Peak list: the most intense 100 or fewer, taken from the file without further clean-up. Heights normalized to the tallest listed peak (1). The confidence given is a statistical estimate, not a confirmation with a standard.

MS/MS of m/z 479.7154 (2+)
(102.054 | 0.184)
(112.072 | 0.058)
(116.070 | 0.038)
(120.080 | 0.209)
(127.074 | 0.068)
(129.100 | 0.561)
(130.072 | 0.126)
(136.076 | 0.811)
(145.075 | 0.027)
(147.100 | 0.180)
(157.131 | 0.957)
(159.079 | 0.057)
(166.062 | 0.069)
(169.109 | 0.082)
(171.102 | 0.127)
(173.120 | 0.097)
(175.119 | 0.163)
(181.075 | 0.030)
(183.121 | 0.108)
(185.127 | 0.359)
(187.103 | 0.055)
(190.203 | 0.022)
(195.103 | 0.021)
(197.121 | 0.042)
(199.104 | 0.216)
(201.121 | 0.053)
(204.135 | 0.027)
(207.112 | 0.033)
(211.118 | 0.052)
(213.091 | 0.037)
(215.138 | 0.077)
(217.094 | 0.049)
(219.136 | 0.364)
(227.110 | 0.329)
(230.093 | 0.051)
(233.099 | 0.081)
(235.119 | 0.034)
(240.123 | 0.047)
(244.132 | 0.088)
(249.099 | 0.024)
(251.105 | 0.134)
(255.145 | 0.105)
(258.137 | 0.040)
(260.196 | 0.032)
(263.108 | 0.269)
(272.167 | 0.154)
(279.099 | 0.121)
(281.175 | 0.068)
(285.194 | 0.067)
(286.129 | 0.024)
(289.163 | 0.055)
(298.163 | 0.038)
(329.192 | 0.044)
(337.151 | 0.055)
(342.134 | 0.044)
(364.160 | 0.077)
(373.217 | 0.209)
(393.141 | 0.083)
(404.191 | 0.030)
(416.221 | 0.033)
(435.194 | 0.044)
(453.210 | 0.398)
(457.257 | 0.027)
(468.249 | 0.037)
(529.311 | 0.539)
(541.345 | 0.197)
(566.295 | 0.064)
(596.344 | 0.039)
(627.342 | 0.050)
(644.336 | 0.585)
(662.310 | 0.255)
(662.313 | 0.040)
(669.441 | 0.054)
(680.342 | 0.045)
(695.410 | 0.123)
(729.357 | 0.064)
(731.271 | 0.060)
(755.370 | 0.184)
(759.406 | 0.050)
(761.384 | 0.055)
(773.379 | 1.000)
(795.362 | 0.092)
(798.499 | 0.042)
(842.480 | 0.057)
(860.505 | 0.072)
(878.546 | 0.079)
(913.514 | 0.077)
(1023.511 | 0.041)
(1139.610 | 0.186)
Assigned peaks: [(453.210, "y4"), (227.110, "y4^2+"), (566.295, "y5"), (680.342, "y6"), (795.362, "y7"), (279.099, "b2"), (393.141, "b3"), (435.194, "b7^2+"), (251.105, "a2"), (102.054, "imm E"), (136.076, "imm Y")]
Assignment: YDNIPEHA (confidence 90%)
Monoisotopic mass: 957.4192 Da
Error: -3.1 ppm
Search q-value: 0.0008
Observed mass: 957.416 Da
Residues the ladder does not order: P5-H7

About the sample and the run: Enzymatic digestion was performed using trypsin.